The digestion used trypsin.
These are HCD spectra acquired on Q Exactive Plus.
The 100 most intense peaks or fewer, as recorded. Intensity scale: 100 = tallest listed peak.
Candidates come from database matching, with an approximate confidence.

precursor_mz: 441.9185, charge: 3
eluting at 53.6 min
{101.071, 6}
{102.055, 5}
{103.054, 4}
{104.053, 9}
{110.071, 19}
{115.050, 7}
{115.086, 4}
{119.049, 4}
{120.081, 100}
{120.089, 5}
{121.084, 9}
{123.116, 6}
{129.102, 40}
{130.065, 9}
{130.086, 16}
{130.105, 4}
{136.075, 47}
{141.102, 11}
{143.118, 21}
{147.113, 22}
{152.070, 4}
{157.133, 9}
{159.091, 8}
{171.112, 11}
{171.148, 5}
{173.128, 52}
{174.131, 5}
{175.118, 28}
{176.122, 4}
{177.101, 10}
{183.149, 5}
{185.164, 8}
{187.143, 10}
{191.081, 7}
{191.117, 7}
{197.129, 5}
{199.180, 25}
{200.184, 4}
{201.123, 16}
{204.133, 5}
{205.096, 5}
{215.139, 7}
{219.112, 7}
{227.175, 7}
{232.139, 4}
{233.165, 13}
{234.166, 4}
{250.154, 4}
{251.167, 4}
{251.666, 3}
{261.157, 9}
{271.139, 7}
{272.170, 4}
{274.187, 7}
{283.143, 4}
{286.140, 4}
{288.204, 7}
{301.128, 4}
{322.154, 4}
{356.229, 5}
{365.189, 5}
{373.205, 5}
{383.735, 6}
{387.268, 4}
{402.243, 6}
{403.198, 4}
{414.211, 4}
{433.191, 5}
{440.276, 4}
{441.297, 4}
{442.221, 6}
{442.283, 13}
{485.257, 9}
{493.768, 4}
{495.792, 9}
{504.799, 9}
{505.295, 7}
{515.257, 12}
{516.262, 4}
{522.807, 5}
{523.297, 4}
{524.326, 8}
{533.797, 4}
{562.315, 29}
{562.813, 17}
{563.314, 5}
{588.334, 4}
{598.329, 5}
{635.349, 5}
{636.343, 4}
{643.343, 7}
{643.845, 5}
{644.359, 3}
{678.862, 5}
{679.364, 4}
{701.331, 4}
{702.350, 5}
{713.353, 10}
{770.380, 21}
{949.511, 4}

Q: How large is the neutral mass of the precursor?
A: 1322.734 Da, obtained as 3 × (m/z − 1.00728).

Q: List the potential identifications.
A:
  SLDELK(gg)HLVR | near certain

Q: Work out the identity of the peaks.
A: 175.12 y1, 274.19 y2, 387.27 y3, 524.33 y4, 383.74 y5++, 440.28 y6++, 504.80 y7++, 562.32 y8++, 201.12 b2, 495.79 y7-H2O++, 173.13 a2, 102.06 imm. E, 110.07 imm. H, 174.13 a2 isotope, 176.12 y1 isotope, 562.81 y8++ isotope, 563.31 y8++ 2nd isotope

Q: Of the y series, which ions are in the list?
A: y1, y2, y3, y4, y5, y6, y7 and y8.

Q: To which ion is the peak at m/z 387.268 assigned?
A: At m/z 387.268: y3, corresponding to the last 3 residues (LVR), charge 1+.